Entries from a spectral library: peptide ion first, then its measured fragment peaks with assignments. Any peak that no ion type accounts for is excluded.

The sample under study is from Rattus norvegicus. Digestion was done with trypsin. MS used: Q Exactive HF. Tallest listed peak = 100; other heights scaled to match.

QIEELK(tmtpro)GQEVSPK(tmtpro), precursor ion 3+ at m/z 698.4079
214.155/33.2 [a2] 224.139/6.3 [b2-H2O] 225.123/8.9 [b2-NH3] 242.150/10.3 [b2] 305.214/25.7 [intact tag] 353.182/7.7 [b3-H2O] 354.166/15.9 [b3-NH3] 451.320/41.7 [y1]
482.224/8.0 [b4-H2O] 483.208/13.3 [b4-NH3] 548.373/100.0 [y2] 618.390/8.5 [internal K(tmtpro)GQ] 635.405/53.4 [y3] 675.436/8.3 [internal ELK(tmtpro)] 734.473/23.6 [y4] 747.430/9.3 [internal K(tmtpro)GQE]
804.478/12.3 [internal EELK(tmtpro)] 863.515/17.5 [y5] 1027.608/11.6 [b6-H2O] 1028.596/13.7 [b6-NH3] 1045.617/7.5 [b6] 1048.597/14.0 [y7] 1212.688/7.2 [b8-H2O] 1341.730/13.0 [b9-H2O]
1480.899/21.1 [y8] 1593.983/9.2 [y9] 1723.023/7.6 [y10] 1852.068/15.5 [y11]
Estimated confidence: 0.99